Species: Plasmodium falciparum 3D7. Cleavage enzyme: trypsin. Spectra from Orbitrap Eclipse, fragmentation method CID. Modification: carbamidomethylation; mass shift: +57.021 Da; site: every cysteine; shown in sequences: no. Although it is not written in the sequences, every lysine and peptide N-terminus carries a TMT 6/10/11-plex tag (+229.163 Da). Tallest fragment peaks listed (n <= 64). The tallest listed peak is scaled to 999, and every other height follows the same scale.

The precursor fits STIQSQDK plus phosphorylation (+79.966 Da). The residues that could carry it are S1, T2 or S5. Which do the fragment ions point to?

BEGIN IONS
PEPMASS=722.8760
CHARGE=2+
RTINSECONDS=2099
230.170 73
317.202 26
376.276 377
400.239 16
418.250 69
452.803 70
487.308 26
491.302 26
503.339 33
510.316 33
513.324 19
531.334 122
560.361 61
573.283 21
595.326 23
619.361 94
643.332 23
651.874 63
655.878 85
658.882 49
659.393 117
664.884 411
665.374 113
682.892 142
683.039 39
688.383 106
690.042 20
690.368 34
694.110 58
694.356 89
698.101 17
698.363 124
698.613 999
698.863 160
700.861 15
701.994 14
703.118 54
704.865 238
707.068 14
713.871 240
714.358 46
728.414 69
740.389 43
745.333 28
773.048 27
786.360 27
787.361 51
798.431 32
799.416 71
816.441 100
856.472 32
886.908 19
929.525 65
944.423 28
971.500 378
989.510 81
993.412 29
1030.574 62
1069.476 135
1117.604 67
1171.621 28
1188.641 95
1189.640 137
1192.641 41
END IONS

Modification at S5 explains b2 at 418.250, b3 at 531.334 and b4 at 659.393; modification at T2 does not. b2 at 418.250, b3 at 531.334 and b4 at 659.393 can be matched with the modification on S5, but not with it on S1. STIQS[+79.9663]QDK, with S5 as the site.

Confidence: confident, 99%
Labelled peaks: 230.170 = tag ion; 317.202 = b1; 376.276 = y1; 400.239 = b2-H2O; 418.250 = b2; 491.302 = y2; 503.339 = a3; 513.324 = b3-H2O; 531.334 = b3; 619.361 = y3; 659.393 = b4; 688.383 = y4-H3PO4; 713.871 = parent-H2O++; 714.358 = parent-NH3++; 728.414 = b5-H3PO4; 786.360 = y4; 816.441 = y5-H3PO4; 856.472 = b6-H3PO4; 929.525 = y6-H3PO4; 971.500 = b7-H3PO4; 1030.574 = y7-H3PO4; 1069.476 = b7